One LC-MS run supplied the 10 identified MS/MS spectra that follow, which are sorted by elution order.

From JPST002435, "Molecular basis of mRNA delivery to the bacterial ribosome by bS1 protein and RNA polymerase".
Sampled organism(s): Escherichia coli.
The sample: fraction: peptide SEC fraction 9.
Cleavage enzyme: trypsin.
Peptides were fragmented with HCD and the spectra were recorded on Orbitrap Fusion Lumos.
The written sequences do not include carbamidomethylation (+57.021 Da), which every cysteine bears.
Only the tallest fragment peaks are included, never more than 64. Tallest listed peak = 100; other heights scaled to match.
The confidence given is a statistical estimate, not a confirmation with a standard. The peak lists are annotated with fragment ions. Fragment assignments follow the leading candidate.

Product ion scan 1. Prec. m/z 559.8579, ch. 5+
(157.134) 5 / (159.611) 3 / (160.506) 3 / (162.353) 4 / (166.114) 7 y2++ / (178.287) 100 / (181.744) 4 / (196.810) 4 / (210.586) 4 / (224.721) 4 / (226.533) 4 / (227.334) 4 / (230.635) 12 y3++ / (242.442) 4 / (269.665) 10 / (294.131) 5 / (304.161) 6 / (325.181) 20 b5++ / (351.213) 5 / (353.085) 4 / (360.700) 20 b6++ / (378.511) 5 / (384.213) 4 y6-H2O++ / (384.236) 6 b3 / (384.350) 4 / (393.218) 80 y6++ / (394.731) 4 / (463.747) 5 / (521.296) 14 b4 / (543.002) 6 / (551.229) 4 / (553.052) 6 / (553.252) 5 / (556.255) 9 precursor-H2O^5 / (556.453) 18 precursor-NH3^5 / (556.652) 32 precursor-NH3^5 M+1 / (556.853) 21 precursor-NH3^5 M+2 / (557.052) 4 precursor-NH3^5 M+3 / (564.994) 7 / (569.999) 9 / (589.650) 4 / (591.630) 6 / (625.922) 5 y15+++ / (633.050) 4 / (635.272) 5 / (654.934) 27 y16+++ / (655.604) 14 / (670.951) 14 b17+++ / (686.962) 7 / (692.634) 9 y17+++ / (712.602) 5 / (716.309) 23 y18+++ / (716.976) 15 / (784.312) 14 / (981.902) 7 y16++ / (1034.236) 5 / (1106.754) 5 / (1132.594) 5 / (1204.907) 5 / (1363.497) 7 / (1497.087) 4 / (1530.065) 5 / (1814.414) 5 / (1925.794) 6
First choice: RLNHQAISATHCCECGDPIDERR
Reliability: 0.90
Bonds covered: 9 of 22

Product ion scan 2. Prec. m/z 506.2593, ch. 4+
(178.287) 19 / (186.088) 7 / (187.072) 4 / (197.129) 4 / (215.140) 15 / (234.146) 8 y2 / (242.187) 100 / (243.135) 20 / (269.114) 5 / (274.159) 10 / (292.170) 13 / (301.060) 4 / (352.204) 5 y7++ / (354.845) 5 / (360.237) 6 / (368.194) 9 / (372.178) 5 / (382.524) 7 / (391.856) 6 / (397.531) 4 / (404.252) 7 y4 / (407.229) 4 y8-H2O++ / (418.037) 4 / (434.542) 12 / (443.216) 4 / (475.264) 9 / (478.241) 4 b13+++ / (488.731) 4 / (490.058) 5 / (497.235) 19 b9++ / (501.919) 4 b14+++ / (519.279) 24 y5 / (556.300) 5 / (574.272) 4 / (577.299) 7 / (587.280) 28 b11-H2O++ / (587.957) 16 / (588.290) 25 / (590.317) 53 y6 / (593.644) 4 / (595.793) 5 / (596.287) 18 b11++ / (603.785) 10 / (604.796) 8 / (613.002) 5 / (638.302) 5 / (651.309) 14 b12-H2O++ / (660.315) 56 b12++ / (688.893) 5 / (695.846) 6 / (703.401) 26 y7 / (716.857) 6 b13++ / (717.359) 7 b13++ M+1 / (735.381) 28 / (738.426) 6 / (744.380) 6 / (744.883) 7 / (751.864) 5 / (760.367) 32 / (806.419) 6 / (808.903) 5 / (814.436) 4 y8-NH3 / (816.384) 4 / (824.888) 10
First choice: VSLHM[Oxidation]HQGSPTQIADAVSK
Reliability: 0.90
Bonds covered: 7 of 18
Source protein: HTH-type transcriptional regulator CysB (cysB, P0A9F5)

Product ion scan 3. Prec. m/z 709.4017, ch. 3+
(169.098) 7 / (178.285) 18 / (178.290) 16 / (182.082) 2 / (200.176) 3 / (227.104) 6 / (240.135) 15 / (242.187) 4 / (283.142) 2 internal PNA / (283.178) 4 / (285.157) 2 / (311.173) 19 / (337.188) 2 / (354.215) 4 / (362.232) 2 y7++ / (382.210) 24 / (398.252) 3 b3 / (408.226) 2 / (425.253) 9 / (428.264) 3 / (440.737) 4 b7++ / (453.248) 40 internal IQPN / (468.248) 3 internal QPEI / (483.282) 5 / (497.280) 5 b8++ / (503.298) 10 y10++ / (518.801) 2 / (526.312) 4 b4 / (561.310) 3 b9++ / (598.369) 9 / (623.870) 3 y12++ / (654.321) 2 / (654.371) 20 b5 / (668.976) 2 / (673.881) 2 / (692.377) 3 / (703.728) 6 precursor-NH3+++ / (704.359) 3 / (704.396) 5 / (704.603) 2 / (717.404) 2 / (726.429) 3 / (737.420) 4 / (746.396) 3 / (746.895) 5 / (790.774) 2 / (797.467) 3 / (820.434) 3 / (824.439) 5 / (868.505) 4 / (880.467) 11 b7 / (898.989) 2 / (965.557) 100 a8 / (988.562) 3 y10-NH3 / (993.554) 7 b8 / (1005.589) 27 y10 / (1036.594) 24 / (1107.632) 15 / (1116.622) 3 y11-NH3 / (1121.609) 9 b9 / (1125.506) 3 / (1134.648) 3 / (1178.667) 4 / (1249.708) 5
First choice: RQLQQPEIQPNAAHLALAK
Reliability: 0.90
Bonds covered: 7 of 18
Source protein: NAD-dependent protein deacylase (cobB, Q8X8E0)

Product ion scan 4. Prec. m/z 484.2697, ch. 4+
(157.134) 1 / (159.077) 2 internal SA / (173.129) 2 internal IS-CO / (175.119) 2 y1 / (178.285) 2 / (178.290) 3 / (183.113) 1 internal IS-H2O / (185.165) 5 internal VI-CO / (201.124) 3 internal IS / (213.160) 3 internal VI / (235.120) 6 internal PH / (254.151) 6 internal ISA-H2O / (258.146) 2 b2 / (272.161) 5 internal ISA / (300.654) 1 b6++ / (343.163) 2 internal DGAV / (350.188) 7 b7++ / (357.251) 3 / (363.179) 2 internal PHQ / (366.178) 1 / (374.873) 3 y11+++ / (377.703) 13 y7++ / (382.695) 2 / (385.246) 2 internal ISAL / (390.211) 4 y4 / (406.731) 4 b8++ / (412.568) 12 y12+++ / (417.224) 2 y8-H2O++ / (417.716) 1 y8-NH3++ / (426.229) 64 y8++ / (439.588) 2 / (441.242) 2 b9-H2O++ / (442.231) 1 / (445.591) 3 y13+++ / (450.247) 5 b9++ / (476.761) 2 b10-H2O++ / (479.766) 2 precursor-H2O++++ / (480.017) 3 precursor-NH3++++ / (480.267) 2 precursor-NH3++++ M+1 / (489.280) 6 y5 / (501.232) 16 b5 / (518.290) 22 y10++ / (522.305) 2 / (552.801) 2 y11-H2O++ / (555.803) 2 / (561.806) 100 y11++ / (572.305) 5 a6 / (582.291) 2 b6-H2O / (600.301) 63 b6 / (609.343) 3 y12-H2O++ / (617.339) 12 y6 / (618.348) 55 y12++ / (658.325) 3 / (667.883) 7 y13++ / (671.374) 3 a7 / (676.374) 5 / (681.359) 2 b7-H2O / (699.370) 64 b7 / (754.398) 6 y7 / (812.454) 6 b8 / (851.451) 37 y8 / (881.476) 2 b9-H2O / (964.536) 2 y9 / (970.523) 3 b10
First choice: KEDGAVVISALPHQVSGAR
Reliability: 0.99
Bonds covered: 13 of 18
Source protein: DNA topoisomerase 4 subunit A (parC, P0AFI3)

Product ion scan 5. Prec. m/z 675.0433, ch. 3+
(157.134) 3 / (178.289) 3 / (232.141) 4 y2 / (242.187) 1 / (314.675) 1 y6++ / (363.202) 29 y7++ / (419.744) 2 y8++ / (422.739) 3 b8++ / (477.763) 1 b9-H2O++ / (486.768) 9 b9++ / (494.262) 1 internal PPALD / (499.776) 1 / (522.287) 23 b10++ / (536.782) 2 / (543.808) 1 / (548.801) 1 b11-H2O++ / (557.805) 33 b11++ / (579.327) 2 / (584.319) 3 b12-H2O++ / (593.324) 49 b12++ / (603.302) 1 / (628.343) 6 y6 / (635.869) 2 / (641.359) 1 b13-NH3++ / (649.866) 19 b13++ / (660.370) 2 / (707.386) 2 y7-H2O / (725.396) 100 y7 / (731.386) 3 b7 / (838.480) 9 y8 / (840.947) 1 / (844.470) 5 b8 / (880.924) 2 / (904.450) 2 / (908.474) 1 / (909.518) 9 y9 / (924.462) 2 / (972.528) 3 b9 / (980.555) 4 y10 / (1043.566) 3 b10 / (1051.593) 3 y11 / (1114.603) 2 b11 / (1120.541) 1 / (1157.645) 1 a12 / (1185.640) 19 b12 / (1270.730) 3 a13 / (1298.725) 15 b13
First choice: GFTRPTAIQAAAIPPALDGR
Reliability: 0.90
Bonds covered: 9 of 19
Source protein: ATP-dependent RNA helicase SrmB (srmB, P21507)

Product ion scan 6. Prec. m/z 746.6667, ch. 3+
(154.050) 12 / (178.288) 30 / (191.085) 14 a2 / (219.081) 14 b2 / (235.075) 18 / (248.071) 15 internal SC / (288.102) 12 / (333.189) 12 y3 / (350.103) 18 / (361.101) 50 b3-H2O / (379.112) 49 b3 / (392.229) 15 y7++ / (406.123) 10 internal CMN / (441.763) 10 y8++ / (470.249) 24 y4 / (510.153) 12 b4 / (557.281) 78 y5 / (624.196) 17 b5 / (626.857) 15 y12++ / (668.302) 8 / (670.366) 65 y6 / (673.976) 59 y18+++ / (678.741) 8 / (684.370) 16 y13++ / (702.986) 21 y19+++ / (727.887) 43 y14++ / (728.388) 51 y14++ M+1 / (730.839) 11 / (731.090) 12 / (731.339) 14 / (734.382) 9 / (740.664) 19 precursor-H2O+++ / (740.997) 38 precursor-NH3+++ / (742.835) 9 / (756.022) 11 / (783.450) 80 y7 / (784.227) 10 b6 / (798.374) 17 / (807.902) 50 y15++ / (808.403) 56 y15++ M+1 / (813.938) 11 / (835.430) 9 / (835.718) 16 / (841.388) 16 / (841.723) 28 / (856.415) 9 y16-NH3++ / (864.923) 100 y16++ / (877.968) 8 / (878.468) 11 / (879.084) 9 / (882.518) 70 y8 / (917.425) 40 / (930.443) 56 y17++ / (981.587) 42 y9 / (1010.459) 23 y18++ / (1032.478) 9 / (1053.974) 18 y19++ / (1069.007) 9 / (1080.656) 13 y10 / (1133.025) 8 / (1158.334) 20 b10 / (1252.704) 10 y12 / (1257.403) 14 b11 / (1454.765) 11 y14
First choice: MSCMNCSDGDVVVLISHTGR
Reliability: 0.99
Bonds covered: 16 of 19
Source protein: HTH-type transcriptional regulator HexR (hexR, P46118)

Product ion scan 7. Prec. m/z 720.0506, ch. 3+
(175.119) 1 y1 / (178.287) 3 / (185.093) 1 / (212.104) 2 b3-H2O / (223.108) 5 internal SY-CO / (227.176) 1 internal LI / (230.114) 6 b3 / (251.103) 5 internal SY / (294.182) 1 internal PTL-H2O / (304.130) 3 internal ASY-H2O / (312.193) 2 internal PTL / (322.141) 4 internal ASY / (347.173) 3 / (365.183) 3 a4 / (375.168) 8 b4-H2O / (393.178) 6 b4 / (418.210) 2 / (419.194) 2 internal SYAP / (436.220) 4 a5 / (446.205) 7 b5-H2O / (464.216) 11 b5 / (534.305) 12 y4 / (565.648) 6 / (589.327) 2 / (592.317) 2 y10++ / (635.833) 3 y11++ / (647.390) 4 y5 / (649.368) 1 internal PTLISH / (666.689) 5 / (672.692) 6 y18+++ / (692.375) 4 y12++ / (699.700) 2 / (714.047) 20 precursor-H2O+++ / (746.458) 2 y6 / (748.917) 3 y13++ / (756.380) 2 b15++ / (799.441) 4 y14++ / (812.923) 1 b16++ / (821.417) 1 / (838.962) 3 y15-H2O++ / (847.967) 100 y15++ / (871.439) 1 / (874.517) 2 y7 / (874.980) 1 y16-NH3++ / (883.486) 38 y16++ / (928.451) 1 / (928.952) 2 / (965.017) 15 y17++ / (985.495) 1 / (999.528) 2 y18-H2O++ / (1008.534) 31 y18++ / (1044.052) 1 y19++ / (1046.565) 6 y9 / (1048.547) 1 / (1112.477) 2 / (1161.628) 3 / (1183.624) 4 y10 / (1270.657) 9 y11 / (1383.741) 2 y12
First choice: AASYAPTLISHGDQVLPYVR
Reliability: 0.99
Bonds covered: 16 of 19
Source protein: Transcriptional regulatory protein BaeR (baeR, P69228)

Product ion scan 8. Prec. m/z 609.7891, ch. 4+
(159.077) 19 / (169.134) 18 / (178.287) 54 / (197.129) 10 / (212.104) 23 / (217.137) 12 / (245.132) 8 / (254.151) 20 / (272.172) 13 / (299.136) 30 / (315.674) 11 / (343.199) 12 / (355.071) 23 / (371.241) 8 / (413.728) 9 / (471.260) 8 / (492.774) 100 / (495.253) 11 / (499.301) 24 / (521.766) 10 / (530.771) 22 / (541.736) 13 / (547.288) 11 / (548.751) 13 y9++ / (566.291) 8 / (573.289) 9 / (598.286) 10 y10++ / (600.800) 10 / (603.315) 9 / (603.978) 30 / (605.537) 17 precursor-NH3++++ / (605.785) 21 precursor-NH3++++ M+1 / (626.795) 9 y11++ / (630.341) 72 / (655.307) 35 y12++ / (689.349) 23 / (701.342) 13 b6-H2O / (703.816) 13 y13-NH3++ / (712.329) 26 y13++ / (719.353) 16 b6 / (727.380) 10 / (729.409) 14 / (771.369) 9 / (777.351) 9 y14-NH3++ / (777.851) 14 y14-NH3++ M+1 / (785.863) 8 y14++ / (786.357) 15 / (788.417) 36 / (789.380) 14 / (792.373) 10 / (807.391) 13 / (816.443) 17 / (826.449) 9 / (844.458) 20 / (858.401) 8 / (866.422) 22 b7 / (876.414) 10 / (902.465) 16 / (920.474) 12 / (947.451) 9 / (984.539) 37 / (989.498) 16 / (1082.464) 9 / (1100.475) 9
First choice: YAHVTFFFNGGVEESFKGEDR
Reliability: 0.90
Bonds covered: 7 of 20
Source protein: 2,3-bisphosphoglycerate-independent phosphoglycerate mutase (gpmI, Q8XDE9)
Likely also present: LMTEFNYNSVMQVPR (3+), giving b2 = 245.132, y2 = 272.172, y3 = 371.241, y4 = 499.301, y5 = 630.341, y6 = 729.409, y7 = 816.443, b9 = 1100.475

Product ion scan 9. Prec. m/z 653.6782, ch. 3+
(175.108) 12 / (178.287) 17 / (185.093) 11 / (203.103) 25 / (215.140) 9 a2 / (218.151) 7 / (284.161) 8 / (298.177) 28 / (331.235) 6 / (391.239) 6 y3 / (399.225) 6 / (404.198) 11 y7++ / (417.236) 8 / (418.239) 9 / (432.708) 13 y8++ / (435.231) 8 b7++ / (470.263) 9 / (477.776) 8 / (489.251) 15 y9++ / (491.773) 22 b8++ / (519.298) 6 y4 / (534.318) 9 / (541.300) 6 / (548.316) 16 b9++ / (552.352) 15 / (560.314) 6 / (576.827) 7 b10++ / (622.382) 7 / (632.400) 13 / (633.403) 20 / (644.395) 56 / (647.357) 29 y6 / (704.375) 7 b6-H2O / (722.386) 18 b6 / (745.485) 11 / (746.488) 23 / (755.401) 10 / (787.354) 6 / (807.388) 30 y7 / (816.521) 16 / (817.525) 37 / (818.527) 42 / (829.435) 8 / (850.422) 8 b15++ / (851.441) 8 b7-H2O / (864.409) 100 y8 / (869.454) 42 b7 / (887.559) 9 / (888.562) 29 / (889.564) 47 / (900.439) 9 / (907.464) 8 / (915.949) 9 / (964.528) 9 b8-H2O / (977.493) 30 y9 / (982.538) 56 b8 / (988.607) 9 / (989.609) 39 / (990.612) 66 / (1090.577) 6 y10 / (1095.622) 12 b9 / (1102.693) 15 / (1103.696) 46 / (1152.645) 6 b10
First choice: EITHQLFLLGCGAQMLK
Reliability: 0.99
Bonds covered: 9 of 16
Source protein: Putative acyl-CoA dehydrogenase AidB (aidB, P33224)

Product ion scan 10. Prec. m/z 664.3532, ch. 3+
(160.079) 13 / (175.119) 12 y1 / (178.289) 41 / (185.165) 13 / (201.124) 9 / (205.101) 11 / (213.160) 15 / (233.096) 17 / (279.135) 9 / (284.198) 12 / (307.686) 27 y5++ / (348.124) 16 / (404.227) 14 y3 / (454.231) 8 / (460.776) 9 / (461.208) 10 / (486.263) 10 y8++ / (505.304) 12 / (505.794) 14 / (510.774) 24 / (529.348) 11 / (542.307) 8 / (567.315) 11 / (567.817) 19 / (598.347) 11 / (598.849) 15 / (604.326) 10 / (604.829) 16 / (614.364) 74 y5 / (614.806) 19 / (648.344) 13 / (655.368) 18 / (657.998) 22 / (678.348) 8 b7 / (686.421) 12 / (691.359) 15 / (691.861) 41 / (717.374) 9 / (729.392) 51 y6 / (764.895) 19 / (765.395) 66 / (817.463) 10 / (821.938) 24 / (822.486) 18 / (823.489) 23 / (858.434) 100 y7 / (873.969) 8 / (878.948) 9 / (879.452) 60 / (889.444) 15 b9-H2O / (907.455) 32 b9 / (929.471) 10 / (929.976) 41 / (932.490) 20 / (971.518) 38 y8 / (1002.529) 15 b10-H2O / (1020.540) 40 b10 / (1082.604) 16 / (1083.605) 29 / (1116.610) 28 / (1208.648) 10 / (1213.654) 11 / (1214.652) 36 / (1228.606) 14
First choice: IGSATTFTQLIEDPITQR
Reliability: 0.90
Bonds covered: 8 of 17
Source protein: Putative xanthine dehydrogenase FAD-binding subunit XdhB (xdhB, Q46800)